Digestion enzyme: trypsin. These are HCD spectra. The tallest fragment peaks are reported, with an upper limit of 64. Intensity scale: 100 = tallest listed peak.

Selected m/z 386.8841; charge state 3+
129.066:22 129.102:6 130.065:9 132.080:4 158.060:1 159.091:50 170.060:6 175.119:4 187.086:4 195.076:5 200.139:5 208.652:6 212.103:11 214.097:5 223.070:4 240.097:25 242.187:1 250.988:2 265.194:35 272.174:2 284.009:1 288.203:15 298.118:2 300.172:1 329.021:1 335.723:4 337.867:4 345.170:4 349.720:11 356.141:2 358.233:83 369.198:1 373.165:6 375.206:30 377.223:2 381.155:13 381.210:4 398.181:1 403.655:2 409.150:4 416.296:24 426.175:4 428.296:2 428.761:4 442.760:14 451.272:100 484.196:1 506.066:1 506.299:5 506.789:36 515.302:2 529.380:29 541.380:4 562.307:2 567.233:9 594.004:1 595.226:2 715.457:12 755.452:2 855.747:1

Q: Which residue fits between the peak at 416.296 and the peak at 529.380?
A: The gap is 113.084, which matches leucine or isoleucine (L/I), residue mass 113.084.

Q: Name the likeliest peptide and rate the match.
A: EQWWLKLR (very high)

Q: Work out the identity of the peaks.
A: y1 (175.119) | y2 (288.203) | y3 (416.296) | y3^2+ (208.652) | y4 (529.380) | y4^2+ (265.194) | y5 (715.457) | y5^2+ (358.233) | y6^2+ (451.272) | y7^2+ (515.302) | y3-NH3^2+ (200.139) | y5-NH3^2+ (349.720) | y6-NH3^2+ (442.760) | y7-NH3^2+ (506.789) | b2-H2O (240.097) | b3-H2O (426.175) | p-NH3^3+ (381.210) | internal-LK (242.187) | internal-WL-CO (272.174) | internal-WL (300.172) | internal-WW-CO (345.170) | internal-WW (373.165) | immonium W (159.091)

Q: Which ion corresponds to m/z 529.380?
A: Peak at m/z 529.380, assigned y4: the last 4 residues (LKLR), charge 1+.

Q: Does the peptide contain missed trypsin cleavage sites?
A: 1 found, after K6.